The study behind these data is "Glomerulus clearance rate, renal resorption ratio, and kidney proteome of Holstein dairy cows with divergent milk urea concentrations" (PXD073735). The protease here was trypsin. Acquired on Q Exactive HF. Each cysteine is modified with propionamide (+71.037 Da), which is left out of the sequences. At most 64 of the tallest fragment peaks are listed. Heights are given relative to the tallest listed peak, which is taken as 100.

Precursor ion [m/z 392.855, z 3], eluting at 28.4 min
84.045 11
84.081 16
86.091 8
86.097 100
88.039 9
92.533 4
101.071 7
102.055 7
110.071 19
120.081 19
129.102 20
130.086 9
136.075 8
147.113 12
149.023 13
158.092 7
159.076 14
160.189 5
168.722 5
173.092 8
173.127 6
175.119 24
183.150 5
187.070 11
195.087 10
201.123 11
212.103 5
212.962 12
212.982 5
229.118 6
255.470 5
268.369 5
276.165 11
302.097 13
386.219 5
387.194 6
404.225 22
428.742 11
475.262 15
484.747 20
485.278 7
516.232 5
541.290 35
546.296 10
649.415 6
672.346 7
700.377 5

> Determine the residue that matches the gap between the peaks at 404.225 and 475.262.
The observed gap, 71.037, agrees with the residue mass of alanine (A), 71.037.

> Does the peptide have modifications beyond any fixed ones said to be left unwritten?
No.

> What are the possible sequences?
1. DADLTDAAQTR (0.99)

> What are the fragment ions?
86.097 immonium L/I, 175.119 y1, 404.225 y3, 475.262 y4, 159.076 a2, 302.097 b3, 201.123 internal DL-CO, 276.165 y2, 84.045 immonium Q-NH3, 187.070 b2, 546.296 y5, 88.039 a1, 158.092 y1-NH3, 101.071 immonium Q, 387.194 y3-NH3, 229.118 internal DL, 386.219 y3-H2O, 516.232 b5

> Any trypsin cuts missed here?
Zero missed sites.

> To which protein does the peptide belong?
GDP-L-fucose synthase (GFUS, A0A3Q1M2A1), residues 141 to 151.